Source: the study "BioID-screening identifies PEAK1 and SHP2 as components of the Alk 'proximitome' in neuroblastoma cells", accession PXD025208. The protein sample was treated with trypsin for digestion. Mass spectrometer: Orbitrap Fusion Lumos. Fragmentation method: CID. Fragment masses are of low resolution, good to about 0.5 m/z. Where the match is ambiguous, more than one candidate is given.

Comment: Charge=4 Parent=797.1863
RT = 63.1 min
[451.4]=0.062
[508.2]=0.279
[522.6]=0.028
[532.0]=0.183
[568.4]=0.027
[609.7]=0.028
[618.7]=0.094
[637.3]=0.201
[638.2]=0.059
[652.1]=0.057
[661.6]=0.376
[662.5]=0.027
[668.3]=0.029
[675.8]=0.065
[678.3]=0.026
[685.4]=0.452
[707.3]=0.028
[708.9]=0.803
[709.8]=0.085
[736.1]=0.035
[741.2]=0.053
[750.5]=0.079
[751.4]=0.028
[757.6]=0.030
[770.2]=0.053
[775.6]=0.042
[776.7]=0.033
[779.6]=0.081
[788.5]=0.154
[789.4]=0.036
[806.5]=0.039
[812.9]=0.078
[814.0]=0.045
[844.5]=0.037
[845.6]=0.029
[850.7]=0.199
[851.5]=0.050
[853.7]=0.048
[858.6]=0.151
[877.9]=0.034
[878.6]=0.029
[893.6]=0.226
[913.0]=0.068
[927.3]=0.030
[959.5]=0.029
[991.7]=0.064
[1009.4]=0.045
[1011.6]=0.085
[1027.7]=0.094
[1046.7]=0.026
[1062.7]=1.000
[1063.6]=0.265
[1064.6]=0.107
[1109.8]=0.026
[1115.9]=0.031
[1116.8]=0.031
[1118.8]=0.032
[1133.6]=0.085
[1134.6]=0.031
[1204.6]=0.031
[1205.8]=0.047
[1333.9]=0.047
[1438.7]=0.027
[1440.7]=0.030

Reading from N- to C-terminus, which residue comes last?
Lysine (K)

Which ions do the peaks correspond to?
451.4 (y1), 508.2 (y2), 637.3 (y3), 750.5 (y4), 878.6 (y5), 532.0 (y7^2), 1133.6 (y8), 1204.6 (y9), 1011.6 (b6), 858.6 (b13^2), 618.7 (b14^3), 991.7 (b15^2), 661.6 (b15^3), 685.4 (b16^3), 708.9 (b17^3), 850.7 (b21^3), 893.6 (b22^3), 1062.7 (b17^2 or y7), 638.2 (y3 M+1), 751.4 (y4 M+1), 1134.6 (y8 M+1)

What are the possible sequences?
[+304.2071]-ERPQPVQAFSSALHEAAPSQLEGK[+304.2071] (confidence 0.99)

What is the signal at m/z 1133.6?
The ion y8 gives the peak at m/z 1133.6; it corresponds to the last 8 residues (APSQLEGK), charge 1+.

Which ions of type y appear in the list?
y1, y2, y3, y4, y5, y7, y8 and y9.